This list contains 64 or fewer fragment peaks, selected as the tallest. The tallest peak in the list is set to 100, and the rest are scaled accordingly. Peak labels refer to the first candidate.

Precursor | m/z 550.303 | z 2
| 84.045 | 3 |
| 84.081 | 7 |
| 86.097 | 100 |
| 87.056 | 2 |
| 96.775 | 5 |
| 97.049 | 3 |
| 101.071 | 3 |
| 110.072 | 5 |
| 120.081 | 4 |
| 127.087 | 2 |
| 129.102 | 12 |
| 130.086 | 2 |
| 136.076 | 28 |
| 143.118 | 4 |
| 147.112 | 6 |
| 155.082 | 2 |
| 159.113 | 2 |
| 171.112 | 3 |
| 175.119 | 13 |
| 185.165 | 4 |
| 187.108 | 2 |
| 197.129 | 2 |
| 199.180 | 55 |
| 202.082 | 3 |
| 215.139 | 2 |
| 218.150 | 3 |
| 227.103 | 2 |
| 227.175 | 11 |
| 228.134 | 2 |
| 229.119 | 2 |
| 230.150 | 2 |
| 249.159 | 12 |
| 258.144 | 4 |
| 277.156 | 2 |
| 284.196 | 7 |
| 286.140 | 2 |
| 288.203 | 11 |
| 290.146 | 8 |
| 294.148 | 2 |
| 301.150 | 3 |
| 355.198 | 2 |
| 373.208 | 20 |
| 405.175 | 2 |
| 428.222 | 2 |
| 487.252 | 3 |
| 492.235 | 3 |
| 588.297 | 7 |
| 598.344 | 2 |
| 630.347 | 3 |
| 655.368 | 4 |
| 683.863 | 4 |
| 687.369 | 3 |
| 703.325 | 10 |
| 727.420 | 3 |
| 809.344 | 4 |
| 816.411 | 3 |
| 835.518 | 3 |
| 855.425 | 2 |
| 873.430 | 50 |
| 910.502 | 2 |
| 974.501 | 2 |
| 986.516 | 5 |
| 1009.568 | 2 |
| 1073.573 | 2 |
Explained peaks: no assignments
Leading candidate: unknown
Neutral mass: 1098.591 Da

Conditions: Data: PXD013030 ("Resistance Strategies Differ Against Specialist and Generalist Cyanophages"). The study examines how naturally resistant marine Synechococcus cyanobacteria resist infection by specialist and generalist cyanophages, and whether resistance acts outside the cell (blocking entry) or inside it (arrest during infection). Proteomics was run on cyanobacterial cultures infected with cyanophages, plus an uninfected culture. Conditions of this sample: organism: Synechococcus; treatment: cyanophage infection. Proteolytic enzyme: trypsin. Instrument: Q Exactive; fragmentation: HCD.